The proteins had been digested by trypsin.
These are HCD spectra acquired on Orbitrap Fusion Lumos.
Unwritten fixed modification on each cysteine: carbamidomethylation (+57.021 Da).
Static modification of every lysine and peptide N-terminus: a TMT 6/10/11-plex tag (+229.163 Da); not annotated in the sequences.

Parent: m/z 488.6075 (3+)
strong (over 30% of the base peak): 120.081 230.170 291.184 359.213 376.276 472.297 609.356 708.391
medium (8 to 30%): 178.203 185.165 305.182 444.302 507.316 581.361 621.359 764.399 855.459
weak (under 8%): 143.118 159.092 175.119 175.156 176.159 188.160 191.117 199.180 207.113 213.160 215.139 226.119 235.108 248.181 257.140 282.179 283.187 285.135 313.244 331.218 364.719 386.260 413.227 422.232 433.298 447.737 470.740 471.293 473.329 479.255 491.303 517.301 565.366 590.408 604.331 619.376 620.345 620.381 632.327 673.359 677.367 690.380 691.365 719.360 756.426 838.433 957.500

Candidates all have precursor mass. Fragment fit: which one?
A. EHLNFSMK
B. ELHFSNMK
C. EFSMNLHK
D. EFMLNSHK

The answer is B. Matches among the b and y ions: 8 for A, 13 for B, 2 for C and 2 for D.

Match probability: 0.99
Labelled peaks:
imm(F) 120.081
internal FS-CO 207.113
intact tag 230.170
internal FS 235.108
internal HF-CO 257.140
internal HF 285.135
b3^2+ 305.182
a1 331.218
b1 359.213
y1 376.276
b5-H2O^2+ 413.227
b5^2+ 422.232
a2 444.302
b6-NH3^2+ 470.740
b2 472.297
b6^2+ 479.255
y2 507.316
a3 581.361
y3-NH3 604.331
b3 609.356
y3 621.359
y4-H2O 690.380
y4-NH3 691.365
y4 708.391
b4 756.426
y5-NH3 838.433
y5 855.459
b6 957.500